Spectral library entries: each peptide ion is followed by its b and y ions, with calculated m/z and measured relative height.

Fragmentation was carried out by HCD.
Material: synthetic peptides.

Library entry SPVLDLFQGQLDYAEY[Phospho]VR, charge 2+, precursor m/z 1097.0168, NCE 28
175.119(22%) y1
185.092(19%) b2
274.187(8%) y2
284.160(49%) b3
397.245(19%) b4
512.271(57%) b5
517.217(28%) y3
625.356(44%) b6
646.260(10%) y4
717.297(40%) y5
772.424(27%) b7
880.360(47%) y6
900.483(21%) b8
995.387(45%) y7
1108.471(40%) y8
1293.551(100%) y10
1568.678(46%) y12
1681.762(9%) y13
1796.789(10%) y14

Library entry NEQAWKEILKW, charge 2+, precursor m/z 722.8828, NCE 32
205.097(30%) y1
244.093(47%) b2
333.192(100%) y2
372.151(58%) b3
443.188(65%) b4
443.706(5%) b7²⁺
446.276(19%) y3
500.248(2%) b8²⁺
537.311(3%) y8²⁺
556.790(2%) b9²⁺
559.360(9%) y4
601.340(8%) y9²⁺
620.838(5%) b10²⁺
629.268(27%) b5
665.861(6%) y10²⁺
688.403(12%) y5
757.363(7%) b6
816.498(25%) y6
886.405(57%) b7
999.489(64%) b8
1002.577(29%) y7
1073.614(28%) y8
1112.573(44%) b9
1201.673(12%) y9

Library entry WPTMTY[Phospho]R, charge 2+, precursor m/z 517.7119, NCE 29
175.119(9%) y1
284.139(10%) b2
385.187(6%) b3
418.149(7%) y2
424.672(90%) y6²⁺
519.196(29%) y3
650.237(53%) y4
751.284(74%) y5
848.337(100%) y6

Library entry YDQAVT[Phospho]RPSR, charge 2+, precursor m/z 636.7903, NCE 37
175.119(52%) y1
262.151(4%) y2
279.098(28%) b2
359.204(100%) y3
407.156(49%) b3
478.193(30%) b4
515.305(21%) y4
577.262(5%) b5
866.424(5%) y7